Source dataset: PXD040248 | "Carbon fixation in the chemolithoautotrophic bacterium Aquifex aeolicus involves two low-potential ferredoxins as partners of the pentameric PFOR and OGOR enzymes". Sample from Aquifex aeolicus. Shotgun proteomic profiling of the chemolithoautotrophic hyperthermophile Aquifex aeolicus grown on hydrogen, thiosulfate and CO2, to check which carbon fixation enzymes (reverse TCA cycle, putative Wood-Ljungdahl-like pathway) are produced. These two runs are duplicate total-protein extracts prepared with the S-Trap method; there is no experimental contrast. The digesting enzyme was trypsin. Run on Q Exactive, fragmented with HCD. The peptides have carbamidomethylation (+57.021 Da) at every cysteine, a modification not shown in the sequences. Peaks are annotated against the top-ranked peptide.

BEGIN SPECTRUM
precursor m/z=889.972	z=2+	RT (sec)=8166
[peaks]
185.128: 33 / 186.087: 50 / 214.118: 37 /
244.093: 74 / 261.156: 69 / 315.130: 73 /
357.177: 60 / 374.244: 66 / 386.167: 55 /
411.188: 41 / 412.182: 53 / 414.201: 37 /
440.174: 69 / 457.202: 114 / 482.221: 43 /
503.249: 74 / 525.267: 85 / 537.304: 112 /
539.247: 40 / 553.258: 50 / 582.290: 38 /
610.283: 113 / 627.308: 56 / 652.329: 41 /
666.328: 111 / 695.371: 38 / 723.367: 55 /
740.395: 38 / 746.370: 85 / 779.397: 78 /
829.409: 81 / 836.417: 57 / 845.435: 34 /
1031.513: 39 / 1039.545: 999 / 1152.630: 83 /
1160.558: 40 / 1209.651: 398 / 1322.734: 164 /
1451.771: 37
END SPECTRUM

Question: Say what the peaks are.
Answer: y3 +GGK (261.156); y4 +L (374.244); y5 +Y (537.304); y7 +YE (829.409); y9 +PL (1039.545); y10 +I (1152.630); y11 +G (1209.651); y12 +L (1322.734); y13 +E (1451.771); b3 +AAA (214.118); b5 +NE (457.202); b7 +LG (627.308); b8 +I (740.395); b5-NH3 (440.174); b6-NH3 (553.258); b7-NH3 (610.283); b8-NH3 (723.367); internal-AN (186.087); internal-NE (244.093); internal-ANE (315.130); internal-NEL (357.177); internal-AANE (386.167); internal-NELG (414.201); internal-PLYE (503.249); internal-PLYEYL (779.397)

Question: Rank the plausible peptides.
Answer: AAANELGIPLYEYLGGK (0.99)
Probably co-isolated: IAGFDIEWVGEGINEK, charge 2, m/z 888.94; its peaks: b2 (185.128); b7 (746.370); y8 (845.435); b9 (1031.513); y10 (1160.558)